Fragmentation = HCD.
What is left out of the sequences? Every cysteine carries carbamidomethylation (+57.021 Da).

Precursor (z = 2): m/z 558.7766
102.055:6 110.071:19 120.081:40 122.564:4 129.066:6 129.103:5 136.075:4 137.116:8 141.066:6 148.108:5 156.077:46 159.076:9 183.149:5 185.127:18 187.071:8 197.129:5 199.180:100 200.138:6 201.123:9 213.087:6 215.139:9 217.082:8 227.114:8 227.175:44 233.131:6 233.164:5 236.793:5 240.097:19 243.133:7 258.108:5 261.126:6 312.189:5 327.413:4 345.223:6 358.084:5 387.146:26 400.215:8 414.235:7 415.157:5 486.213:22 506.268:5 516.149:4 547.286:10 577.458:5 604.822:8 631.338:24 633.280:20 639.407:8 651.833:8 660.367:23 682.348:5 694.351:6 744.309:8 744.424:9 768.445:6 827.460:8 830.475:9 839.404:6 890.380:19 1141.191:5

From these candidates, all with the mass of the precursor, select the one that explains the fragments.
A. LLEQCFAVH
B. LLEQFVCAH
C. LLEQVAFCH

Answer: B (LLEQFVCAH). The b and y ions that match come to 4 for A, 8 for B and 4 for C.

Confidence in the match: near certain, 99%
Fragment matches: 102.055 [imm. E]; 110.071 [imm. H]; 120.081 [imm. F]; 156.077 [y(1)]; 199.180 [a(2)]; 215.139 [internal LE-CO]; 227.114 [y(2)]; 227.175 [b(2)]; 240.097 [internal EQ-H2O]; 243.133 [internal LE]; 258.108 [internal EQ]; 387.146 [y(3)]; 486.213 [y(4)]; 631.338 [b(5)]; 633.280 [y(5)]; 744.309 [y(6)-NH3]; 890.380 [y(7)]